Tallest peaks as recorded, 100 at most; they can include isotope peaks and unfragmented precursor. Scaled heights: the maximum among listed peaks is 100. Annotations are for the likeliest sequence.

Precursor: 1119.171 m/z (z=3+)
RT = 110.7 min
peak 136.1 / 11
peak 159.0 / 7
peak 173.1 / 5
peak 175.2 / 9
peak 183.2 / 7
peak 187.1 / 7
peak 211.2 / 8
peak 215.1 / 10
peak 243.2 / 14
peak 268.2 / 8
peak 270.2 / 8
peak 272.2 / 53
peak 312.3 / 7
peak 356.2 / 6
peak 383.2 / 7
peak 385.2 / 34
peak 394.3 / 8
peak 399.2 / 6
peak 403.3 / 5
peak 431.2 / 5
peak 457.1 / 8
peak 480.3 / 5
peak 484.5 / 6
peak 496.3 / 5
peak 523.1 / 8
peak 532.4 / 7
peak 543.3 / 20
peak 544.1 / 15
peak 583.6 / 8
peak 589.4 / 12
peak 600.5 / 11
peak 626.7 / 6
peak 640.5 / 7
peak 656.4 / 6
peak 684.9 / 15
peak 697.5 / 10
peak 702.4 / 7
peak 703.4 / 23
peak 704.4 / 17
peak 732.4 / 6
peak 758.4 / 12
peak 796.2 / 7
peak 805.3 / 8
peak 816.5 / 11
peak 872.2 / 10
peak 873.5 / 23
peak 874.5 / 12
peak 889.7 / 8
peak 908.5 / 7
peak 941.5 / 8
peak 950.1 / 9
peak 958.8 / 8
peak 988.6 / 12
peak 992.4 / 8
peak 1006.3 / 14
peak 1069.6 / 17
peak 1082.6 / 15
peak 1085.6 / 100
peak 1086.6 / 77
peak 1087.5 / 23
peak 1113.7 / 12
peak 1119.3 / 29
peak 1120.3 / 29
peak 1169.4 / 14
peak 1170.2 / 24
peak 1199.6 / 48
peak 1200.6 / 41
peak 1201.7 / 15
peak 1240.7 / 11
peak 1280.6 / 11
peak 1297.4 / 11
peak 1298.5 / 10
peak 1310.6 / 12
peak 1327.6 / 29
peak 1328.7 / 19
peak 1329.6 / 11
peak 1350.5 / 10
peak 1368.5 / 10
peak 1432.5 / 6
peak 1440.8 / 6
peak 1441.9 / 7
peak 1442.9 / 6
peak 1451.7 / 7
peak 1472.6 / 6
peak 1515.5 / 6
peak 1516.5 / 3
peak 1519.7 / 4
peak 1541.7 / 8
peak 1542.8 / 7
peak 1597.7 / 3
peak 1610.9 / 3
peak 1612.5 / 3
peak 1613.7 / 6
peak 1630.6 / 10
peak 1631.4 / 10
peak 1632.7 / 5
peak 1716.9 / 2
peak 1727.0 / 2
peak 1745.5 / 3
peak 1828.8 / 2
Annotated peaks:
136.1	imm Y
175.2	y1
272.2	y2
385.2	y3
394.3	b3
523.1	b4
532.4	y4
543.3	y10^2
589.4	y5
600.5	y11^2
684.9	b13^2
703.4	y6
758.4	b14^2
805.3	b8-H2O
816.5	y7
872.2	b16^2
873.5	y8
874.5	y8 13C
958.8	b18^2
988.6	y9
1085.6	y10
1086.6	y10 13C
1199.6	y11
1200.6	y11 13C
1297.4	b12
1298.5	b12 13C
1310.6	y12-NH3
1327.6	y12
1328.7	y12 13C
1350.5	b13-H2O
1368.5	b13
1440.8	y13
1515.5	b14
1516.5	b14 13C
1541.7	y14
1612.5	b15-H2O
1630.6	b15
1631.4	b15 13C
Plausible peptides:
- YDDEGGGEEDTEAFDIATLQNPDGINGFLPR (confidence 50%)
- YDDEGGGEEDTEAFDIATLQNPDGINGFIPR (confidence 50%)
The sequence fits with Ile and with Leu.

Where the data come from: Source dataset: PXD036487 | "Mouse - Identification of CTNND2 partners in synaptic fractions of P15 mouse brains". Sample species: Mus musculus. Brain subcellular fractionation gave CHAPS-solubilised synaptic membranes; co-IP used anti-CTNND2 or IgG cross-linked to protein G magnetic beads; on-bead trypsin/LysC digestion; C18 StageTip desalting; LC-MS/MS on an Orbitrap Fusion. Conditions of this sample: strain: Swiss; material: brain synaptic membrane fraction; time: postnatal day 15. Digestion of the proteins employed trypsin. Acquisition details: instrument Orbitrap Fusion, fragmentation HCD. Fragment m/z values are accurate only to about 0.5.